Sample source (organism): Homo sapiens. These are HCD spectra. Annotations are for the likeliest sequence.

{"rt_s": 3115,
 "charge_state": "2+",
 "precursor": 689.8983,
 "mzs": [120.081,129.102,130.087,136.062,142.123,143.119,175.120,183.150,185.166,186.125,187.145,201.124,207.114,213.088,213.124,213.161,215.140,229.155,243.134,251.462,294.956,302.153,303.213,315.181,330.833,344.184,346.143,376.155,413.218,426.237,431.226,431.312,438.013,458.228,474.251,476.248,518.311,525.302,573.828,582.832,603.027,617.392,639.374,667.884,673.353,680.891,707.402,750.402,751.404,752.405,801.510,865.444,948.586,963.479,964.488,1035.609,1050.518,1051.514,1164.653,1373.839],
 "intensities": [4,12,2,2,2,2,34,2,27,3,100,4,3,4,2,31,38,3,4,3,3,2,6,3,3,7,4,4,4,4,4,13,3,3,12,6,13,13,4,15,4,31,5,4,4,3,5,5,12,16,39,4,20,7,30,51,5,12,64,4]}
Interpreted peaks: 175.120 y1 | 303.213 y2 | 431.312 y3 | 617.392 y4 | 801.510 y6 | 948.586 y7 | 1035.609 y8 | 518.311 y8++ | 1164.653 y9 | 582.832 y9++ | 639.374 y10++ | 215.140 b2 | 344.184 b3 | 573.828 y9-H2O++ | 673.353 b6-H2O | 187.145 a2 | 680.891 p-H2O++ | 243.134 int. LE | 315.181 int. WK | 120.081 imm. F
Match: TLESFLAWKKR
Estimated confidence: firm
Modified residues: none
Calculated mass: 1377.7769 Da
Backbone bonds with an ion: 9 of 10
Source protein: Zinc finger CCCH domain-containing protein 15 (ZC3H15, Q8WU90)
Precursor neutral mass: 1377.782 Da